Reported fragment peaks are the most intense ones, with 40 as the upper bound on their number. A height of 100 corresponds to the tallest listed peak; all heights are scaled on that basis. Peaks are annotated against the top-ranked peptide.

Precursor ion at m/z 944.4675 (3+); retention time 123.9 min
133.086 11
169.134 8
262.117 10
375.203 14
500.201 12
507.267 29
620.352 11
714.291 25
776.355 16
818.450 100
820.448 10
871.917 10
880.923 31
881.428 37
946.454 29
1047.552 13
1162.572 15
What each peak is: 507.267: y4, 620.352: y5, 818.450: y7, 1047.552: y9, 1162.572: y10, 880.923: y16 2+, 262.117: b2, 375.203: b3, 776.355: b7, 871.917: y16-H2O 2+, 500.201: internal PGTDE, 881.428: y16 2+ M+1
Peptide matches:
#1 NFIADNTPVVPGTDEVDTQPTLGFQR: strong, 90%
Calculated monoisotopic mass: 2830.3774 Da | Precursor mass error: +1.2 ppm | Matched intensity: 78% | Bonds covered: 9 of 25 | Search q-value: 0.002

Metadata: The peptides come from proteins digested with trypsin. These are HCD spectra acquired on Q Exactive HF.